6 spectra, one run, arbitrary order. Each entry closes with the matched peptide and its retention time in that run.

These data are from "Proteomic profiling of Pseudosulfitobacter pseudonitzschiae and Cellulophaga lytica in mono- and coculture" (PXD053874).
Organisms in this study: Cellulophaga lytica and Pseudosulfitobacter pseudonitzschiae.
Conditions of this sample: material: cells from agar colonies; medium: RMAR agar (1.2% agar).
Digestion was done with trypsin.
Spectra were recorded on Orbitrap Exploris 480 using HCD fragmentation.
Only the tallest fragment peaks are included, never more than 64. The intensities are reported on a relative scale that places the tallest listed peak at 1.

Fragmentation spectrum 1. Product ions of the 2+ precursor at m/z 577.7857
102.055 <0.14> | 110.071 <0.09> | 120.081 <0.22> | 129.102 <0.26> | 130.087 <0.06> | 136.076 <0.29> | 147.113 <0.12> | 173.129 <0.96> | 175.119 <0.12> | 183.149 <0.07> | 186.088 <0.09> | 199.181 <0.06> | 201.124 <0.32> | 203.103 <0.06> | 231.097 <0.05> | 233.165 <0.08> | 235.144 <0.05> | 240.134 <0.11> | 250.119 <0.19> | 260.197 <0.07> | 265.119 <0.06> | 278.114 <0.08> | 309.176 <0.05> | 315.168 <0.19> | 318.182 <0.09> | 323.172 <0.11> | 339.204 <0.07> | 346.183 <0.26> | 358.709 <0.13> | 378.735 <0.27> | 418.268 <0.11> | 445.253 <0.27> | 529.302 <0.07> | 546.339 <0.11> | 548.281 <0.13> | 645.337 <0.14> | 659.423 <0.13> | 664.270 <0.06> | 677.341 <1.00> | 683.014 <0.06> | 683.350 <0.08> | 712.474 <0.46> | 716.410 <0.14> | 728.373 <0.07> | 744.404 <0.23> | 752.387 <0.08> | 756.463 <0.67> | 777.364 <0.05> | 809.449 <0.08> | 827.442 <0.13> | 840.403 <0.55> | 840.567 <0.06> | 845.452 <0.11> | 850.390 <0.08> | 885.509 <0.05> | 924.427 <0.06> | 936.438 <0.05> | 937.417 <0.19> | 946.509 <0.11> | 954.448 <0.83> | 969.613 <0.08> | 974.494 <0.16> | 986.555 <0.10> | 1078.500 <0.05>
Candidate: SLNYTMVGNR [confident, 99%]
Peak annotations:
102.055 <0.14> "none" | 110.071 <0.09> "none" | 120.081 <0.22> "none" | 129.102 <0.26> "none" | 130.087 <0.06> "none" | 136.076 <0.29> "immonium Y" | 147.113 <0.12> "none" | 173.129 <0.96> "a(2)" | 175.119 <0.12> "y(1)" | 183.149 <0.07> "none" | 186.088 <0.09> "none" | 199.181 <0.06> "none" | 201.124 <0.32> "b(2)" | 203.103 <0.06> "none" | 231.097 <0.05> "none" | 233.165 <0.08> "none" | 235.144 <0.05> "none" | 240.134 <0.11> "none" | 250.119 <0.19> "int(NY-28)" | 260.197 <0.07> "none" | 265.119 <0.06> "int(YT)" | 278.114 <0.08> "int(NY)" | 309.176 <0.05> "none" | 315.168 <0.19> "b(3)" | 318.182 <0.09> "none" | 323.172 <0.11> "none" | 339.204 <0.07> "none" | 346.183 <0.26> "y(3)" | 358.709 <0.13> "none" | 378.735 <0.27> "none" | 418.268 <0.11> "none" | 445.253 <0.27> "y(4)" | 529.302 <0.07> "none" | 546.339 <0.11> "none" | 548.281 <0.13> "none" | 645.337 <0.14> "none" | 659.423 <0.13> "none" | 664.270 <0.06> "none" | 677.341 <1.00> "y(6)" | 683.014 <0.06> "none" | 683.350 <0.08> "none" | 712.474 <0.46> "none" | 716.410 <0.14> "none" | 728.373 <0.07> "none" | 744.404 <0.23> "none" | 752.387 <0.08> "none" | 756.463 <0.67> "none" | 777.364 <0.05> "none" | 809.449 <0.08> "none" | 827.442 <0.13> "none" | 840.403 <0.55> "y(7)" | 840.567 <0.06> "none" | 845.452 <0.11> "none" | 850.390 <0.08> "none" | 885.509 <0.05> "none" | 924.427 <0.06> "none" | 936.438 <0.05> "y(8)-18" | 937.417 <0.19> "y(8)-17" | 946.509 <0.11> "none" | 954.448 <0.83> "y(8)" | 969.613 <0.08> "none" | 974.494 <0.16> "none" | 986.555 <0.10> "none" | 1078.500 <0.05> "none"
tR = 22.7 min

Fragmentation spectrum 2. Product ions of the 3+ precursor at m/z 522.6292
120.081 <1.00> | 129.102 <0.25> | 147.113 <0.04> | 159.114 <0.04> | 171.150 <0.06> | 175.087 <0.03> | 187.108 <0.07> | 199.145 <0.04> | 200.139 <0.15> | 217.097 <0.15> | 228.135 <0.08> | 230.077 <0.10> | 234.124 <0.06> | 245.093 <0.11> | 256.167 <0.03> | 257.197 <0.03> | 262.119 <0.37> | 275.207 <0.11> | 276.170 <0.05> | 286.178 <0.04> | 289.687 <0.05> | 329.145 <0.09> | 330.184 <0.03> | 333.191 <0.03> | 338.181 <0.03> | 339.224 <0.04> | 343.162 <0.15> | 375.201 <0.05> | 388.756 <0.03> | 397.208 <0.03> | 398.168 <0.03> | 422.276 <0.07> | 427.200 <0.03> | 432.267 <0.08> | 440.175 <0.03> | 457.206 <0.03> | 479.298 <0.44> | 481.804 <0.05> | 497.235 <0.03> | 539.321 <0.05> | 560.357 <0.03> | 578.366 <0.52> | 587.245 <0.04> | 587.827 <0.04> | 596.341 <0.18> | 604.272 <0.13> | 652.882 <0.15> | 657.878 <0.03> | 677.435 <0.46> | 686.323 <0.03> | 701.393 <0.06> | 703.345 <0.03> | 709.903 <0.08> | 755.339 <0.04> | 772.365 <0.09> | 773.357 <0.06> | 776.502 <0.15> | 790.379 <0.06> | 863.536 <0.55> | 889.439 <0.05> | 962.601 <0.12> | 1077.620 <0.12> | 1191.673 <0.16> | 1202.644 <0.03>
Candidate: FNINDVSVVVGFKK [confident, 99%]
Peak annotations:
120.081 <1.00> "immonium F" | 129.102 <0.25> "y(1)-18" | 147.113 <0.04> "y(1)" | 159.114 <0.04> "int(VS-28)" | 171.150 <0.06> "int(VV-28)" | 175.087 <0.03> "none" | 187.108 <0.07> "int(VS)" | 199.145 <0.04> "int(VV)" | 200.139 <0.15> "int(NI-28)" | 217.097 <0.15> "none" | 228.135 <0.08> "int(NI)" | 230.077 <0.10> "int(ND)" | 234.124 <0.06> "a(2)" | 245.093 <0.11> "b(2)-17" | 256.167 <0.03> "int(VVG)" | 257.197 <0.03> "y(2)-18" | 262.119 <0.37> "b(2)" | 275.207 <0.11> "y(2)" | 276.170 <0.05> "int(FK)" | 286.178 <0.04> "int(VSV)" | 289.687 <0.05> "y(5)(2+)" | 329.145 <0.09> "int(NDV)" | 330.184 <0.03> "none" | 333.191 <0.03> "int(GFK)" | 338.181 <0.03> "none" | 339.224 <0.04> "y(6)(2+)" | 343.162 <0.15> "int(IND)" | 375.201 <0.05> "b(3)" | 388.756 <0.03> "y(7)(2+)" | 397.208 <0.03> "none" | 398.168 <0.03> "none" | 422.276 <0.07> "y(3)" | 427.200 <0.03> "none" | 432.267 <0.08> "y(8)(2+)" | 440.175 <0.03> "none" | 457.206 <0.03> "int(NIND)" | 479.298 <0.44> "y(4)" | 481.804 <0.05> "y(9)(2+)" | 497.235 <0.03> "none" | 539.321 <0.05> "y(10)(2+)" | 560.357 <0.03> "none" | 578.366 <0.52> "y(5)" | 587.245 <0.04> "b(5)-17" | 587.827 <0.04> "y(11)-17(2+)" | 596.341 <0.18> "y(11)(2+)" | 604.272 <0.13> "b(5)" | 652.882 <0.15> "y(12)(2+)" | 657.878 <0.03> "none" | 677.435 <0.46> "y(6)" | 686.323 <0.03> "none" | 701.393 <0.06> "none" | 703.345 <0.03> "b(6)" | 709.903 <0.08> "y(13)(2+)" | 755.339 <0.04> "none" | 772.365 <0.09> "b(7)-18" | 773.357 <0.06> "none" | 776.502 <0.15> "y(7)" | 790.379 <0.06> "b(7)" | 863.536 <0.55> "y(8)" | 889.439 <0.05> "b(8)" | 962.601 <0.12> "y(9)" | 1077.620 <0.12> "y(10)" | 1191.673 <0.16> "y(11)" | 1202.644 <0.03> "none"
tR = 35.4 min

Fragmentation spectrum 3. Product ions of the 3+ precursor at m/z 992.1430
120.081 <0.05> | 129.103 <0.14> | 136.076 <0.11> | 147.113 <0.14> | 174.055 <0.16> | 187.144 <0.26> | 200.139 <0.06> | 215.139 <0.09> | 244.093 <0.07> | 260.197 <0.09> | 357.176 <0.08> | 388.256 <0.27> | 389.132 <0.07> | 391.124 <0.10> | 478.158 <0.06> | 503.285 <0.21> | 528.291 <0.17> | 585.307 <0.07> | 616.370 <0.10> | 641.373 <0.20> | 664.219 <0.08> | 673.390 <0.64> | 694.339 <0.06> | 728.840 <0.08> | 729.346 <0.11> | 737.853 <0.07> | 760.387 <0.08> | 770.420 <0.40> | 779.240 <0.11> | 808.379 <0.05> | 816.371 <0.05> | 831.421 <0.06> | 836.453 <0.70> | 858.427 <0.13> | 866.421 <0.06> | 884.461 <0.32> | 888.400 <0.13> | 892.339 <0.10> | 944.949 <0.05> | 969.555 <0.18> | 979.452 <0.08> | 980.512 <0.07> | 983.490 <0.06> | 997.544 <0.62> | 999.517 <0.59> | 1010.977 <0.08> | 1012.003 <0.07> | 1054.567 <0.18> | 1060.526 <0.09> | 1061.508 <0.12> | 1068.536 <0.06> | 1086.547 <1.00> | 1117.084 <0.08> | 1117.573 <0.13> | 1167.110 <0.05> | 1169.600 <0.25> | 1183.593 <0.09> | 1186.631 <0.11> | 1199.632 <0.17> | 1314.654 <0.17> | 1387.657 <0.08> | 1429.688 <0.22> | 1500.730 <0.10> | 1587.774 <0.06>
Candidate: GSLNRIENLGDW[+31.9898]SADDLSYYGLDGAIK [fairly confident, 90%]
Peak annotations:
120.081 <0.05> "none" | 129.103 <0.14> "y(1)-18" | 136.076 <0.11> "immonium Y" | 147.113 <0.14> "y(1)" | 174.055 <0.16> "none" | 187.144 <0.26> "none" | 200.139 <0.06> "none" | 215.139 <0.09> "none" | 244.093 <0.07> "int(EN)" | 260.197 <0.09> "y(2)" | 357.176 <0.08> "int(IEN)" | 388.256 <0.27> "y(4)" | 389.132 <0.07> "int(SADD)" | 391.124 <0.10> "int(GDW[+31.9898])" | 478.158 <0.06> "int(GDW[+31.9898]S)" | 503.285 <0.21> "y(5)" | 528.291 <0.17> "b(5)" | 585.307 <0.07> "b(11)(2+)" | 616.370 <0.10> "y(6)" | 641.373 <0.20> "b(6)" | 664.219 <0.08> "none" | 673.390 <0.64> "y(7)" | 694.339 <0.06> "b(12)(2+)" | 728.840 <0.08> "b(13)-18(2+)" | 729.346 <0.11> "b(13)-17(2+)" | 737.853 <0.07> "b(13)(2+)" | 760.387 <0.08> "none" | 770.420 <0.40> "b(7)" | 779.240 <0.11> "none" | 808.379 <0.05> "none" | 816.371 <0.05> "none" | 831.421 <0.06> "none" | 836.453 <0.70> "y(8)" | 858.427 <0.13> "none" | 866.421 <0.06> "none" | 884.461 <0.32> "b(8)" | 888.400 <0.13> "b(16)(2+)" | 892.339 <0.10> "none" | 944.949 <0.05> "b(17)(2+)" | 969.555 <0.18> "a(9)" | 979.452 <0.08> "b(18)-18(2+)" | 980.512 <0.07> "b(9)-17" | 983.490 <0.06> "none" | 997.544 <0.62> "b(9)" | 999.517 <0.59> "y(9)" | 1010.977 <0.08> "none" | 1012.003 <0.07> "none" | 1054.567 <0.18> "b(10)" | 1060.526 <0.09> "none" | 1061.508 <0.12> "none" | 1068.536 <0.06> "y(10)-18" | 1086.547 <1.00> "y(10)" | 1117.084 <0.08> "none" | 1117.573 <0.13> "none" | 1167.110 <0.05> "none" | 1169.600 <0.25> "b(11)" | 1183.593 <0.09> "none" | 1186.631 <0.11> "none" | 1199.632 <0.17> "y(11)" | 1314.654 <0.17> "y(12)" | 1387.657 <0.08> "b(12)" | 1429.688 <0.22> "y(13)" | 1500.730 <0.10> "y(14)" | 1587.774 <0.06> "y(15)"
tR = 40.0 min

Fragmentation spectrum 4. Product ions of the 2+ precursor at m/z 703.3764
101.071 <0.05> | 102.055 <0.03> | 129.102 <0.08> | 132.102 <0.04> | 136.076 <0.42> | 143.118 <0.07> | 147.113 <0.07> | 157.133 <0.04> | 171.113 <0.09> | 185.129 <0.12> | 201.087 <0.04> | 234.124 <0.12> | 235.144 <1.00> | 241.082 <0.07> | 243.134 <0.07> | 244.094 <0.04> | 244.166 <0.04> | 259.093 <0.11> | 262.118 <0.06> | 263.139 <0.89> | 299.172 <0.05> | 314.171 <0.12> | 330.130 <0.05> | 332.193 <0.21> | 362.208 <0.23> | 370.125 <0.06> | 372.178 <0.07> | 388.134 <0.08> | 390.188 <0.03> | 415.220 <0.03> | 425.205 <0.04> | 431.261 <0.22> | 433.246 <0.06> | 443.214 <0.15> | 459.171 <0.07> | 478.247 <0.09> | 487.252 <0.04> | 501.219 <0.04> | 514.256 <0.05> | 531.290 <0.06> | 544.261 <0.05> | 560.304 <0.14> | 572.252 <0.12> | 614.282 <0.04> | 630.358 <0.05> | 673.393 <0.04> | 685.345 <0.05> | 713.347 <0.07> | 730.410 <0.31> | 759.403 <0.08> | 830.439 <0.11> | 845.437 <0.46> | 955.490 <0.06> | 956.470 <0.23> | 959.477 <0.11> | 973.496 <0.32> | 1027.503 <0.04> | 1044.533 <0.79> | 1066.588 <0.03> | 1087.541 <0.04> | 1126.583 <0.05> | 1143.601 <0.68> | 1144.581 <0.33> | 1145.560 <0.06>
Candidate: YVVAQN[+0.9840]GLEVGQK [fairly confident, 90%]
Peak annotations:
101.071 <0.05> "immonium Q" | 102.055 <0.03> "immonium E" | 129.102 <0.08> "y(1)-18" | 132.102 <0.04> "none" | 136.076 <0.42> "immonium Y" | 143.118 <0.07> "int(VA-28)" | 147.113 <0.07> "y(1)" | 157.133 <0.04> "none" | 171.113 <0.09> "int(VA)" | 185.129 <0.12> "none" | 201.087 <0.04> "none" | 234.124 <0.12> "none" | 235.144 <1.00> "a(2)" | 241.082 <0.07> "none" | 243.134 <0.07> "int(LE)" | 244.094 <0.04> "int(QN[+0.9840])" | 244.166 <0.04> "none" | 259.093 <0.11> "none" | 262.118 <0.06> "none" | 263.139 <0.89> "b(2)" | 299.172 <0.05> "int(VAQ)" | 314.171 <0.12> "none" | 330.130 <0.05> "none" | 332.193 <0.21> "y(3)" | 362.208 <0.23> "b(3)" | 370.125 <0.06> "none" | 372.178 <0.07> "none" | 388.134 <0.08> "none" | 390.188 <0.03> "none" | 415.220 <0.03> "none" | 425.205 <0.04> "none" | 431.261 <0.22> "y(4)" | 433.246 <0.06> "b(4)" | 443.214 <0.15> "none" | 459.171 <0.07> "none" | 478.247 <0.09> "y(9)-18(2+)" | 487.252 <0.04> "y(9)(2+)" | 501.219 <0.04> "none" | 514.256 <0.05> "y(10)-17(2+)" | 531.290 <0.06> "none" | 544.261 <0.05> "none" | 560.304 <0.14> "y(5)" | 572.252 <0.12> "none" | 614.282 <0.04> "none" | 630.358 <0.05> "none" | 673.393 <0.04> "y(6)" | 685.345 <0.05> "none" | 713.347 <0.07> "none" | 730.410 <0.31> "y(7)" | 759.403 <0.08> "none" | 830.439 <0.11> "none" | 845.437 <0.46> "y(8)" | 955.490 <0.06> "y(9)-18" | 956.470 <0.23> "y(9)-17" | 959.477 <0.11> "none" | 973.496 <0.32> "y(9)" | 1027.503 <0.04> "y(10)-17" | 1044.533 <0.79> "y(10)" | 1066.588 <0.03> "none" | 1087.541 <0.04> "none" | 1126.583 <0.05> "y(11)-17" | 1143.601 <0.68> "y(11)" | 1144.581 <0.33> "none" | 1145.560 <0.06> "none"
tR = 23.4 min

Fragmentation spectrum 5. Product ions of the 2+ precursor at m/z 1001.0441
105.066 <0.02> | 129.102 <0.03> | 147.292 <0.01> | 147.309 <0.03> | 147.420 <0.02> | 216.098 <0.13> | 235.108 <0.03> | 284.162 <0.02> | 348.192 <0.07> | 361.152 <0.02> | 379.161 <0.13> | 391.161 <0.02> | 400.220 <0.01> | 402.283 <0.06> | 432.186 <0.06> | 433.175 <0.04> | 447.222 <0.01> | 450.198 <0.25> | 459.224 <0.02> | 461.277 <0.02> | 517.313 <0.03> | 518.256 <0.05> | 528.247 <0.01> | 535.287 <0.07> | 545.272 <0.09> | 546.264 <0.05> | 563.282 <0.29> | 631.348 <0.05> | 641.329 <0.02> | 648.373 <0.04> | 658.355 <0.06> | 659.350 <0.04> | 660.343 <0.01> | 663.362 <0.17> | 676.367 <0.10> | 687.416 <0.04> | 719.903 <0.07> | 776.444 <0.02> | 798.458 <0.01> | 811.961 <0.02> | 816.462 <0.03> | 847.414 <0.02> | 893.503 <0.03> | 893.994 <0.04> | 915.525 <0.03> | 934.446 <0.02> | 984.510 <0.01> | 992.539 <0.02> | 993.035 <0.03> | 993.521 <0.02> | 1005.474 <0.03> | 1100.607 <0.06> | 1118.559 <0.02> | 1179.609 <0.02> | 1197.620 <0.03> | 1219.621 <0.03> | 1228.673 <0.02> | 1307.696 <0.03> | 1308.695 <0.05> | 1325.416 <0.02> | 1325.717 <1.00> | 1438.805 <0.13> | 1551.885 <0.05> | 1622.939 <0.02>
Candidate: SQYALLPQGQVEAVDRVK [confident, 99%]
Peak annotations:
105.066 <0.02> "none" | 129.102 <0.03> "y(1)-18" | 147.292 <0.01> "none" | 147.309 <0.03> "none" | 147.420 <0.02> "none" | 216.098 <0.13> "b(2)" | 235.108 <0.03> "int(YA)" | 284.162 <0.02> "none" | 348.192 <0.07> "int(YAL)" | 361.152 <0.02> "b(3)-18" | 379.161 <0.13> "b(3)" | 391.161 <0.02> "none" | 400.220 <0.01> "none" | 402.283 <0.06> "y(3)" | 432.186 <0.06> "b(4)-18" | 433.175 <0.04> "b(4)-17" | 447.222 <0.01> "none" | 450.198 <0.25> "b(4)" | 459.224 <0.02> "none" | 461.277 <0.02> "int(YALL)" | 517.313 <0.03> "y(4)" | 518.256 <0.05> "none" | 528.247 <0.01> "none" | 535.287 <0.07> "a(5)" | 545.272 <0.09> "b(5)-18" | 546.264 <0.05> "none" | 563.282 <0.29> "b(5)" | 631.348 <0.05> "none" | 641.329 <0.02> "none" | 648.373 <0.04> "a(6)" | 658.355 <0.06> "b(6)-18" | 659.350 <0.04> "none" | 660.343 <0.01> "none" | 663.362 <0.17> "y(12)(2+)" | 676.367 <0.10> "b(6)" | 687.416 <0.04> "y(6)" | 719.903 <0.07> "y(13)(2+)" | 776.444 <0.02> "y(14)(2+)" | 798.458 <0.01> "none" | 811.961 <0.02> "y(15)(2+)" | 816.462 <0.03> "y(7)" | 847.414 <0.02> "none" | 893.503 <0.03> "y(16)(2+)" | 893.994 <0.04> "none" | 915.525 <0.03> "y(8)" | 934.446 <0.02> "none" | 984.510 <0.01> "none" | 992.539 <0.02> "parent-17(2+)" | 993.035 <0.03> "parent-17(2+) iso1" | 993.521 <0.02> "none" | 1005.474 <0.03> "none" | 1100.607 <0.06> "y(10)" | 1118.559 <0.02> "none" | 1179.609 <0.02> "none" | 1197.620 <0.03> "none" | 1219.621 <0.03> "none" | 1228.673 <0.02> "y(11)" | 1307.696 <0.03> "y(12)-18" | 1308.695 <0.05> "y(12)-17" | 1325.416 <0.02> "none" | 1325.717 <1.00> "y(12)" | 1438.805 <0.13> "y(13)" | 1551.885 <0.05> "y(14)" | 1622.939 <0.02> "y(15)"
tR = 27.8 min

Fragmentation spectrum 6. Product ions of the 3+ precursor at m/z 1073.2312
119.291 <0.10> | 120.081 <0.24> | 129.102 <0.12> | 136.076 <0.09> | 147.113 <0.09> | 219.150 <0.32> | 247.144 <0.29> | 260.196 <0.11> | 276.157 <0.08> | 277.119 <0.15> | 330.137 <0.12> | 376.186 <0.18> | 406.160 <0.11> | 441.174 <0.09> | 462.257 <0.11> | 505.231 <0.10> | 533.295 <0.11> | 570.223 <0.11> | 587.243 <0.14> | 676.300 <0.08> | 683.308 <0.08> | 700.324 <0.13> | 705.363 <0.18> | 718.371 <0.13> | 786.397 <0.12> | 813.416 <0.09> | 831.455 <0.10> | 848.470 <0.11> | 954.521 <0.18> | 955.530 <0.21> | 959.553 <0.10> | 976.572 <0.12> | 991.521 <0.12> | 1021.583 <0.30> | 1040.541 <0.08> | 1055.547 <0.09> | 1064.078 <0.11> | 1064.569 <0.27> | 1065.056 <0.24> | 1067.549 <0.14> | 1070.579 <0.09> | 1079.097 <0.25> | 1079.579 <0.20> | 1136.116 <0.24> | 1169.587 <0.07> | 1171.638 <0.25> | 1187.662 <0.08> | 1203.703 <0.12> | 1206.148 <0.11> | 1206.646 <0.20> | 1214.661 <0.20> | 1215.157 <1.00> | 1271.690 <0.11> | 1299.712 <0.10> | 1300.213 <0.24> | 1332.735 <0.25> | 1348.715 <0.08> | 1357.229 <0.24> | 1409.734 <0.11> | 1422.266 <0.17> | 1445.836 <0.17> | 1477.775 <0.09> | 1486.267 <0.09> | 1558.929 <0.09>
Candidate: VFEENGISANN[+0.9840]GLESLLNKLDKISNGAEIK [fairly confident, 95%]
Peak annotations:
119.291 <0.10> "none" | 120.081 <0.24> "immonium F" | 129.102 <0.12> "y(1)-18" | 136.076 <0.09> "none" | 147.113 <0.09> "y(1)" | 219.150 <0.32> "a(2)" | 247.144 <0.29> "b(2)" | 260.196 <0.11> "y(2)" | 276.157 <0.08> "none" | 277.119 <0.15> "int(FE)" | 330.137 <0.12> "none" | 376.186 <0.18> "b(3)" | 406.160 <0.11> "int(FEE)" | 441.174 <0.09> "none" | 462.257 <0.11> "none" | 505.231 <0.10> "b(4)" | 533.295 <0.11> "none" | 570.223 <0.11> "none" | 587.243 <0.14> "none" | 676.300 <0.08> "b(6)" | 683.308 <0.08> "none" | 700.324 <0.13> "none" | 705.363 <0.18> "none" | 718.371 <0.13> "y(7)" | 786.397 <0.12> "none" | 813.416 <0.09> "none" | 831.455 <0.10> "y(8)" | 848.470 <0.11> "none" | 954.521 <0.18> "none" | 955.530 <0.21> "none" | 959.553 <0.10> "y(9)" | 976.572 <0.12> "none" | 991.521 <0.12> "none" | 1021.583 <0.30> "y(19)(2+)" | 1040.541 <0.08> "none" | 1055.547 <0.09> "none" | 1064.078 <0.11> "none" | 1064.569 <0.27> "none" | 1065.056 <0.24> "none" | 1067.549 <0.14> "parent-17(3+)" | 1070.579 <0.09> "y(20)-17(2+)" | 1079.097 <0.25> "y(20)(2+)" | 1079.579 <0.20> "none" | 1136.116 <0.24> "y(21)(2+)" | 1169.587 <0.07> "none" | 1171.638 <0.25> "y(22)(2+)" | 1187.662 <0.08> "y(11)" | 1203.703 <0.12> "none" | 1206.148 <0.11> "y(23)-18(2+)" | 1206.646 <0.20> "y(23)-17(2+)" | 1214.661 <0.20> "none" | 1215.157 <1.00> "y(23)(2+)" | 1271.690 <0.11> "y(24)(2+)" | 1299.712 <0.10> "none" | 1300.213 <0.24> "y(25)(2+)" | 1332.735 <0.25> "none" | 1348.715 <0.08> "y(26)-17(2+)" | 1357.229 <0.24> "y(26)(2+)" | 1409.734 <0.11> "none" | 1422.266 <0.17> "none" | 1445.836 <0.17> "none" | 1477.775 <0.09> "y(28)-17(2+)" | 1486.267 <0.09> "y(28)(2+)" | 1558.929 <0.09> "none"
tR = 46.7 min